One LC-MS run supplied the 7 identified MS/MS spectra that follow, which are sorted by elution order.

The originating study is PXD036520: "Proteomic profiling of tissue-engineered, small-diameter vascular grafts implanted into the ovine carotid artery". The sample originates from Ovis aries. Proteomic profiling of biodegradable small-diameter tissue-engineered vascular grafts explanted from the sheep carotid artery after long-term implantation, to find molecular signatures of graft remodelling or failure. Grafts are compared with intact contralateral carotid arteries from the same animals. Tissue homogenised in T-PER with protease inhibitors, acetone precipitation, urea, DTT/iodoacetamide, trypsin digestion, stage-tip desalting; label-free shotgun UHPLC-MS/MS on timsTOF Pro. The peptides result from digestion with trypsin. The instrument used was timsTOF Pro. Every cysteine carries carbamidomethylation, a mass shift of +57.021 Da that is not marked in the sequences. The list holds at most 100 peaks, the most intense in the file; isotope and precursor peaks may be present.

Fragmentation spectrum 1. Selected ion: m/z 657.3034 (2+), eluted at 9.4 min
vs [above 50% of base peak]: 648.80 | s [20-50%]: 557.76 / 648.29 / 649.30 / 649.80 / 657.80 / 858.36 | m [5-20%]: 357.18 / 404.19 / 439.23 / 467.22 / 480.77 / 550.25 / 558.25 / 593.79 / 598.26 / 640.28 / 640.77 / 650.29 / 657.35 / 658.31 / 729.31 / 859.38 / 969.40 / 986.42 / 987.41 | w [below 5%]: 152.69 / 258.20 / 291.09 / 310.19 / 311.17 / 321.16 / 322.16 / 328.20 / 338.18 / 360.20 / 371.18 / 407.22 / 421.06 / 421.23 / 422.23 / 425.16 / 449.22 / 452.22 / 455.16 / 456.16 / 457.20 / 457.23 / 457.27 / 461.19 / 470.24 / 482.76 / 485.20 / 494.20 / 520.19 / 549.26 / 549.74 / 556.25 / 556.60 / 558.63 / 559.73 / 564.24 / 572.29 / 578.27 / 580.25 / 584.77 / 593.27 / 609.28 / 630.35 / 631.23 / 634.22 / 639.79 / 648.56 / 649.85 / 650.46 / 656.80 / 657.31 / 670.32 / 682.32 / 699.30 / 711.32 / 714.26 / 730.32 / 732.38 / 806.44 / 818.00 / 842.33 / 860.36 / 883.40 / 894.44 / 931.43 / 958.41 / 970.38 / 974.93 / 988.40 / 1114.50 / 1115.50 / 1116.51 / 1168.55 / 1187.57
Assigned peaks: y2 at 338.18, y3 at 467.22, y4 at 598.26, y5 at 729.31, y6 at 858.36, y7 at 986.42, y8 at 1114.50, y8 2+ at 557.76, y9 2+ at 593.27, b3 at 328.20, y2-NH3 at 321.16, y3-H2O at 449.22, y4-H2O at 580.25, y7-NH3 at 969.40, y7-NH3 2+ at 485.20, y9-NH3 2+ at 584.77, b3-H2O at 310.19, b3-NH3 at 311.17, b4-NH3 at 439.23, b6-NH3 at 699.30, b8-H2O at 958.41, p-H2O 2+ at 648.29, p-NH3 2+ at 648.80, int QEMM at 520.19, p-NH3 2+ isotope at 649.30, p-NH3 2+ 2nd isotope at 649.80, y5 isotope at 730.32, y8 isotope at 1115.50, y8 2nd isotope at 1116.51
Candidates, best first:
#1 QAKQEMMEYR	0.99
Error: +1.4 ppm | Share of listed intensity explained: 57% | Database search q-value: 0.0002 | Protein match: Desmin (DES, A0AC11BPC1) | Taxon: Ovis aries

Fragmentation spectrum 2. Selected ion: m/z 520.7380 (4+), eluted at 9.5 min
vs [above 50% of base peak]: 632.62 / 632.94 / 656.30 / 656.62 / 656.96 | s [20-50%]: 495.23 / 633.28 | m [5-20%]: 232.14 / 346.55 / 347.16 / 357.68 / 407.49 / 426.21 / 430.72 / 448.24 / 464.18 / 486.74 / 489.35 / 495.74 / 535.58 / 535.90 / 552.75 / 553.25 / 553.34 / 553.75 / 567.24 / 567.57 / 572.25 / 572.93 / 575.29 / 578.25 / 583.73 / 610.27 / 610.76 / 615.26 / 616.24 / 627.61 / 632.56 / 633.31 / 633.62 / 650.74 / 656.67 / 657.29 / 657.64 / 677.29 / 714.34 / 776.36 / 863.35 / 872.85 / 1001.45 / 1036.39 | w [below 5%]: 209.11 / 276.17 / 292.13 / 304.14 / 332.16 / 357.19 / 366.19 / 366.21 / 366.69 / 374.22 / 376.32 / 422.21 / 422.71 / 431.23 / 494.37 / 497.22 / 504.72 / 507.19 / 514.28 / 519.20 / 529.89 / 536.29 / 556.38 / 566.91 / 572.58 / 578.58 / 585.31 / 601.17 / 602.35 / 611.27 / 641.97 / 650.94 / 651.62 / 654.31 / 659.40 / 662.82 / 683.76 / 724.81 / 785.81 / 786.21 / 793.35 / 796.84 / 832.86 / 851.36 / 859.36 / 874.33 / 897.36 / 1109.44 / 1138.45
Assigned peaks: y5 at 602.35, y6 2+ at 366.19, y7 2+ at 430.72, y8 2+ at 495.23, y9 2+ at 552.75, y10 2+ at 610.27, y12 2+ at 724.81, y14 3+ at 578.25, y15 3+ at 632.62, y16 3+ at 656.30, b10 2+ at 610.76, y4-NH3 at 514.28, y5-NH3 at 585.31, y6-NH3 at 714.34, y6-H2O 2+ at 357.19, y6-NH3 2+ at 357.68, b7-H2O 2+ at 422.21, b7-NH3 2+ at 422.71, y9 2+ isotope at 553.25, y9 2+ 2nd isotope at 553.75, y14 3+ isotope at 578.58, b10 2+ isotope at 611.27, y15 3+ isotope at 632.94, y15 3+ 2nd isotope at 633.28
Candidates, best first:
#1 IAYQRNDDDEEEAARER	0.99
Error: -1.2 ppm | Share of listed intensity explained: 41% | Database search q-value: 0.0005

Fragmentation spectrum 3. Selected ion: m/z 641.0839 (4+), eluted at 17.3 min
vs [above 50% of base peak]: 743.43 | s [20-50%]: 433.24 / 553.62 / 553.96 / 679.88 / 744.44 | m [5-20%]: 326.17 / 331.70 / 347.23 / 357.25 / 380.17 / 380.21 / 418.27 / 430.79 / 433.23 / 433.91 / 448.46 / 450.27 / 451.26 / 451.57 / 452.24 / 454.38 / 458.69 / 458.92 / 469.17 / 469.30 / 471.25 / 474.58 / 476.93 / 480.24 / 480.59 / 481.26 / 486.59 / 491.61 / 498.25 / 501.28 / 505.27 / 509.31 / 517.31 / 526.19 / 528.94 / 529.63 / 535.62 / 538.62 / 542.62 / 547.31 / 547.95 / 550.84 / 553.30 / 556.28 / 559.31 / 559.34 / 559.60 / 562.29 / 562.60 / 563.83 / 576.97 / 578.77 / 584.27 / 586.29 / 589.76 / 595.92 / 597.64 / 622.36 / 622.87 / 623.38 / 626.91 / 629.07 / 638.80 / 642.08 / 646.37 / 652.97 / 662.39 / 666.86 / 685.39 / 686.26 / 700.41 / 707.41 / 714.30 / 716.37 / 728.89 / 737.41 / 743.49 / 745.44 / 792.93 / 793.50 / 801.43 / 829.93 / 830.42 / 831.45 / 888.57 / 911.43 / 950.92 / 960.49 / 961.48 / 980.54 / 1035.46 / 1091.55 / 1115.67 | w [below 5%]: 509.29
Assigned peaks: y3 at 347.23, y4 at 418.27, y5 at 547.31, y6 at 646.37, y7 at 743.43, y8 2+ at 452.24, y9 at 960.49, y20 2+ at 1091.55, b4 at 380.21, b11 at 1115.67, b12 2+ at 622.36, b13 2+ at 679.88, b14 3+ at 491.61, b15 2+ at 801.43, b16 2+ at 829.93, b16 3+ at 553.62, b5-H2O at 433.23, int PVE at 326.17, int PVEAT at 498.25, b16 3+ isotope at 553.96, b12 2+ isotope at 622.87, y7 isotope at 744.44, y7 2nd isotope at 745.44
Candidates, best first:
#1 HGGKAPLKVQVQDNEGCPVEATVK	0.99
Error: -0.1 ppm | Share of listed intensity explained: 38% | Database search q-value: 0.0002

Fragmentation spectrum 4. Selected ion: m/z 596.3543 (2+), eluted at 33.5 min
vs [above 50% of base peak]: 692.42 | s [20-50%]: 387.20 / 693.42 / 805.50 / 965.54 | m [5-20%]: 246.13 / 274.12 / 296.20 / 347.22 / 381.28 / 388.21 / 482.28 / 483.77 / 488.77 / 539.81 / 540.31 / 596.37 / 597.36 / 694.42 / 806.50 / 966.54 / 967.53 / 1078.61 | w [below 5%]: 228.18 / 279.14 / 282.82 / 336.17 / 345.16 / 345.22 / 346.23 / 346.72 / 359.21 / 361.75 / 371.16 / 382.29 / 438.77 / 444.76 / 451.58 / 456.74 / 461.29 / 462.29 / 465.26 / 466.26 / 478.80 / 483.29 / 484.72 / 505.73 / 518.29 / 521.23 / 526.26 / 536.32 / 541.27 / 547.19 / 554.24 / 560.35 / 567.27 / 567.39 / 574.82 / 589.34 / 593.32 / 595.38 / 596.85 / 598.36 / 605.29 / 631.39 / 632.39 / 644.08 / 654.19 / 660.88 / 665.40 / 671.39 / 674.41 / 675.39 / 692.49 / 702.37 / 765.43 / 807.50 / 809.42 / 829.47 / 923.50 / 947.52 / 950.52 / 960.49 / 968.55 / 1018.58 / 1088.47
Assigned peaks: y3 at 345.22, y4 at 482.28, y6 at 692.42, y6 2+ at 346.72, y7 at 805.50, y8 at 965.54, y9 at 1078.61, y9 2+ at 539.81, b3 at 387.20, y4-NH3 at 465.26, y6-NH3 at 675.39, b7-H2O at 829.47, a3 at 359.21, int LC-CO at 246.13, int LC at 274.12, int LPIH at 461.29, y9 2+ isotope at 540.31, y6 isotope at 693.42, y6 2nd isotope at 694.42, y8 isotope at 966.54
Candidates, best first:
#1 LLCLPIHGIR	0.99
Error: -1.5 ppm | Share of listed intensity explained: 63% | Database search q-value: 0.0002 | Protein match: Inositol monophosphatase 1 (JEQ12_019565, A0A836ACT4) | Taxon: Ovis aries

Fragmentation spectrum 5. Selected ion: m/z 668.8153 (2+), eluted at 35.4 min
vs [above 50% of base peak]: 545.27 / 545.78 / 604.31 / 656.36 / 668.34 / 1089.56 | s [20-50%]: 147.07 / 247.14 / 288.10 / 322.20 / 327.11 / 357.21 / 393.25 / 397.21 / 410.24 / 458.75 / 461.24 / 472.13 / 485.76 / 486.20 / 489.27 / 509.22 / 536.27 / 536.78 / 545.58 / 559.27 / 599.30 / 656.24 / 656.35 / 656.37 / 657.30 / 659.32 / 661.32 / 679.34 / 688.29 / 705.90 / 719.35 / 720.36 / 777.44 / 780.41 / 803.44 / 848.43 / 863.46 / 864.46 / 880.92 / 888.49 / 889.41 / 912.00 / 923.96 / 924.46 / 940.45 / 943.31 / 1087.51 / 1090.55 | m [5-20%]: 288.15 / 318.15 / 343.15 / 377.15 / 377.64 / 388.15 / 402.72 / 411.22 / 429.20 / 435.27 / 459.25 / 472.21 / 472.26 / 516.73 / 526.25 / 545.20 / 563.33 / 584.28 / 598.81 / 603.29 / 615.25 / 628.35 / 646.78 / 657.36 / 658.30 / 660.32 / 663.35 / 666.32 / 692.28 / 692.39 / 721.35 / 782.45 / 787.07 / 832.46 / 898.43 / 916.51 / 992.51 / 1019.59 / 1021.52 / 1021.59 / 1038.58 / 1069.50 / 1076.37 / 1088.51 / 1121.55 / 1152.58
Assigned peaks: y3 at 435.27, y5 at 679.34, y7 at 863.46, y8 at 992.51, y9 at 1089.56, y9 2+ at 545.27, b5 at 545.20, y5-H2O at 661.32, y9-H2O 2+ at 536.27, b3-H2O at 327.11, y7 isotope at 864.46
Candidates, best first:
#1 SCPEAIDEIFR	0.99
Error: +2.4 ppm | Share of listed intensity explained: 16% | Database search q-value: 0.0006

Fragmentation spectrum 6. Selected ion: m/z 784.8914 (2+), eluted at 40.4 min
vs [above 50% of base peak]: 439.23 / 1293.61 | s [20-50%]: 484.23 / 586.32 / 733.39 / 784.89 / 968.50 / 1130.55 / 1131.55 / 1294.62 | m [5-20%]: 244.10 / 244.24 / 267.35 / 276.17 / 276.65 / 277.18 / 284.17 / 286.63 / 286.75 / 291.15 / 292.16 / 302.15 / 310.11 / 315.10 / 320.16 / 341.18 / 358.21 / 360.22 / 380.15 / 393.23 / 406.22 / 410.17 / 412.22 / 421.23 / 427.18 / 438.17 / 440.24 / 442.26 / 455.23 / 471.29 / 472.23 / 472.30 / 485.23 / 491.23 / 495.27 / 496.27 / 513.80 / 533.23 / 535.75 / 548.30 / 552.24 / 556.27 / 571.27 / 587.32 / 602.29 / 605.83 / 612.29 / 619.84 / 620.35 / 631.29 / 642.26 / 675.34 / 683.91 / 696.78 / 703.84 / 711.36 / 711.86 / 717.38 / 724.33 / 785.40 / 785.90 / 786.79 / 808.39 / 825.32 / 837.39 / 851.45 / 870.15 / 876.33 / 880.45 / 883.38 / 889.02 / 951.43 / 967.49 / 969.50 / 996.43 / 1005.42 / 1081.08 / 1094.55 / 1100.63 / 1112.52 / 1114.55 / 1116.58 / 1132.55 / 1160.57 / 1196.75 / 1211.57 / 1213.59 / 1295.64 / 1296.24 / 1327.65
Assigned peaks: y3 at 358.21, y4 at 471.29, y5 at 586.32, y6 at 733.39, y7 at 880.45, y8 at 967.49, y9 at 1130.55, y10 at 1293.61, y11 2+ at 711.36, b2 at 276.17, b3 at 439.23, b4 at 602.29, b9 at 1211.57, y3-NH3 at 341.18, y9-H2O at 1112.52, b3-H2O at 421.23, p 2+ at 784.89, int FFD at 410.17, int KYY at 455.23, y5 isotope at 587.32, y11 2+ isotope at 711.86, p 2+ isotope at 785.40, p 2+ 2nd isotope at 785.90, y9 isotope at 1131.55, y9 2nd isotope at 1132.55, y10 isotope at 1294.62
Candidates, best first:
#1 FKYYSFFDLNPK	0.99
Error: -1.8 ppm | Share of listed intensity explained: 43% | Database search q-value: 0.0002 | Protein match: FERM domain containing kindlin 2 (FERMT2, A0AC11BNG2) | Taxon: Ovis aries

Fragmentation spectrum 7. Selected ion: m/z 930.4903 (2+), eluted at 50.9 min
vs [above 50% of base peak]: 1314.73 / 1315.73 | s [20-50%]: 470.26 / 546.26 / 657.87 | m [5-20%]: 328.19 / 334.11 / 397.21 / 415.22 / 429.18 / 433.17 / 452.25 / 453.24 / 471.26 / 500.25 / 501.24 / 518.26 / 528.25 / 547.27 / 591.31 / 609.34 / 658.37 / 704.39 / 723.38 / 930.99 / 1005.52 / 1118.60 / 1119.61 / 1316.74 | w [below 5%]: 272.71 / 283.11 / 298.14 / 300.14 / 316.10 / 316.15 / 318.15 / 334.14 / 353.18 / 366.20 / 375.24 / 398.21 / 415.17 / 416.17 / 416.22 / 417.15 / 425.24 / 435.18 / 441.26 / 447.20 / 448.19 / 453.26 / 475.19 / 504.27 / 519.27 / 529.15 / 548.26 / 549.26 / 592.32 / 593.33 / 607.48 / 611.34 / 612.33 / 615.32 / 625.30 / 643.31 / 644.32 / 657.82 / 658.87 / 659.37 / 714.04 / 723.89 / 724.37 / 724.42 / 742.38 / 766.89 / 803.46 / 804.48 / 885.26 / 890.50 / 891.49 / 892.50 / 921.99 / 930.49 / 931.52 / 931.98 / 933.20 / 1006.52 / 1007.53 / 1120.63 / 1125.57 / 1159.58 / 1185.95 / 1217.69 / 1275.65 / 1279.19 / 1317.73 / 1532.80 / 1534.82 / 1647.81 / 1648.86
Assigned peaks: y3 at 375.24, y4 at 504.27, y5 at 591.31, y6 at 704.39, y7 at 803.46, y8 at 890.50, y9 at 1005.52, y10 at 1118.60, y11 at 1217.69, y11 2+ at 609.34, y12 at 1314.73, y12 2+ at 657.87, y13 2+ at 723.38, y14 at 1532.80, y14 2+ at 766.89, y15 at 1647.81, b3 at 328.19, b4 at 415.22, b5 at 546.26, b6 at 643.31, b7 at 742.38, b4-H2O at 397.21, b5-H2O at 528.25, b6-H2O at 625.30, b7-H2O at 724.37, a5 at 518.26, p-NH3 2+ at 921.99, p 2+ at 930.49, int LDS-H2O at 298.14, int DSM-H2O at 316.10, int LDS at 316.15, int DSM at 334.11, int PVLD at 425.24, int PVLDSV at 611.34, b4-H2O isotope at 398.21, b4 isotope at 416.22, y12 2+ isotope at 658.37, y12 2+ 2nd isotope at 658.87, y12 2+ 3rd isotope at 659.37, y8 isotope at 891.49, y8 2nd isotope at 892.50, y9 isotope at 1006.52, y9 2nd isotope at 1007.53, y10 isotope at 1119.61, y12 isotope at 1315.73, y12 2nd isotope at 1316.74, y12 3rd isotope at 1317.73
Candidates, best first:
#1 VLDSMPVLDSVLSESLR	0.99
Error: -2.7 ppm | Share of listed intensity explained: 70% | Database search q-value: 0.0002